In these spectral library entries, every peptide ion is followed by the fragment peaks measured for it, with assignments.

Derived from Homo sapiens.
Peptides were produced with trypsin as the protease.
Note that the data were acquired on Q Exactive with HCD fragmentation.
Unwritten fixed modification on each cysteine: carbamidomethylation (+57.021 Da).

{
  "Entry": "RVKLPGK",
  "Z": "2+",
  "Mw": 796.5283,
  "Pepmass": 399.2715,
  "x": [110.0715,112.0869,116.0701,129.1024,129.1114,130.0864,136.0752,147.1129,155.0813,157.1075,169.1332,173.0920,175.0156,175.1191,186.1237,197.1280,199.0725,204.1343,211.1548,235.1837,240.1761,241.1651,249.1802,256.1769,263.6937,269.6754,273.2036,283.1758,283.7105,289.1953,297.7079,301.1870,312.2222,317.2148,325.2233,326.2193,335.2243,367.2477,368.2756,369.7480,381.7536,382.2499,383.2884,384.2722,390.2661,396.2624,414.2711,421.1843,438.3061,469.3611,479.3455,480.3367,481.3263,497.3557,526.3828,554.3760,594.4042,606.4122,623.4361,634.4033,641.4355,651.4297,668.4558,669.4408],
  "ab": [7,2,2,100,3,31,2,42,7,6,8,14,10,10,13,6,5,29,6,2,27,12,4,2,2,2,5,18,36,2,20,89,9,2,2,12,27,2,4,2,5,2,2,21,61,2,4,2,4,55,23,9,4,75,2,5,2,2,9,5,2,43,2,44],
  "ion": ["","imm(R-NH3)","","y1-H2O","a1","y1-NH3","","y1","PG internal","","","","","","y2-H2O","","","y2","","","b4-H2O^2","","b4^2","b2","","","","y3-H2O","","b5-NH3^2","b5^2","y3","","b6-H2O^2","","b6^2","","b3-NH3","","","","","","b3","prec-H2O^2","y4-H2O","y4","","VKLP internal","a4","b4-H2O","","","b4","","","b5","","a6","b6-NH3","y6","b6","",""]
}
Assignment confidence: secure

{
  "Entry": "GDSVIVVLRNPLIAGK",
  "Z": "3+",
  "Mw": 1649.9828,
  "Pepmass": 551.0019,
  "x": [120.0810,127.0503,129.1023,130.0863,136.0757,141.1020,145.0607,147.1126,157.1329,159.1126,169.0962,171.1488,173.0556,175.1182,183.1489,185.1278,185.1648,186.1233,187.1079,201.1246,204.1342,211.1439,213.1596,241.0932,242.0767,244.1645,260.0874,275.1711,282.1809,295.1400,300.1921,312.2278,313.1505,331.1602,341.1447,359.1565,382.7603,388.2556,396.7581,439.3041,453.3011,491.3122,540.8469,582.3735,590.3815,598.3938,646.9234,695.4556,696.4581,739.9740,772.4265,792.5064,806.5291,877.5874,905.5894,976.6247,981.6264,990.6780,1018.6769,1033.6620,1080.6866,1089.7133,1146.7365,1204.7799],
  "ab": [19,34,39,15,3,14,14,26,7,26,6,4,27,6,4,5,25,11,16,3,46,4,18,10,27,4,25,55,4,16,6,5,54,7,26,8,7,16,7,6,5,8,29,6,64,6,100,8,15,19,6,9,4,6,18,8,6,5,14,4,10,10,6,5],
  "ion": ["","","y1-H2O","y1-NH3","","","a2","y1","IA-CO internal","","","","b2","","PL-CO internal","IA internal","VI-CO internal","y2-H2O","y2-NH3","","y2","PL internal","VI internal","","b3-H2O","","b3","y3","SVI-H2O internal","","SVI internal","VIV internal","","a4","b4-H2O","b4","","y4","","","","y9^2","y10^2","","y11^2","y6","y12^2","","y13^2","y14^2","","","","","","","y9","","","","y10","","",""]
}
Assignment confidence: secure